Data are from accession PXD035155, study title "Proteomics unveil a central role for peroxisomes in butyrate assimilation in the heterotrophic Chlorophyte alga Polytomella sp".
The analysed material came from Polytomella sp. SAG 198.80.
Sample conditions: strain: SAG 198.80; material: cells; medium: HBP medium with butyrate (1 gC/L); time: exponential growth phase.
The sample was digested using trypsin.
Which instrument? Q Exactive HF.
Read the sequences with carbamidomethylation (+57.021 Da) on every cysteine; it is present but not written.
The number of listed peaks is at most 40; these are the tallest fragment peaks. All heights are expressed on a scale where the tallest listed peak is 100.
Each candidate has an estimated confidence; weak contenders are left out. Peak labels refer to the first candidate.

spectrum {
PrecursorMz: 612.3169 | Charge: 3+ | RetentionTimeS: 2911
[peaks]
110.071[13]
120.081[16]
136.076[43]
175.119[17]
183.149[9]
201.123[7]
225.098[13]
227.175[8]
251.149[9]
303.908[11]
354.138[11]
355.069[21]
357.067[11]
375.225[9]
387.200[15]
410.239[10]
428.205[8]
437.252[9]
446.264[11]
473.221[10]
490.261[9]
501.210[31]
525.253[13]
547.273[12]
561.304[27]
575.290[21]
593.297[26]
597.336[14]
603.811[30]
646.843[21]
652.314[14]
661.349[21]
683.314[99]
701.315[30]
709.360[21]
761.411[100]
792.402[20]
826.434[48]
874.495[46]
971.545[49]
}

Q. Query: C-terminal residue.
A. That is lysine (K).

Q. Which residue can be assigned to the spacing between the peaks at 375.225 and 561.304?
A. Taking the difference yields 186.079, in agreement with tryptophan (W), residue mass 186.079.

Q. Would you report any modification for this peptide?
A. No modification to report.

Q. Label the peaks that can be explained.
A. y3 (375.225), y4 (561.304), y6 (761.411), y7 (874.495), y8 (971.545), b2 (225.098), b3 (354.138), b4 (501.210), b6 (701.315), b6-18 (683.314), internal IS (201.123), internal SLW (387.200), internal PISLW (597.336), H immonium (110.071), F immonium (120.081), Y immonium (136.076)

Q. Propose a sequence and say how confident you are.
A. HSEFISYPISLWVEK, very high

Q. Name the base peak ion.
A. The signal at m/z 761.411 corresponds to y6, namely the last 6 residues (SLWVEK), charge 1+.

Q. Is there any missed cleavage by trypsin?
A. Missed sites: 0.

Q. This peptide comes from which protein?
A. Histidine kinase/HSP90-like ATPase domain-containing protein (PPAR00522_LOCUS4346, A0A7S0UNZ3, Polytomella parva), residues 198 to 212.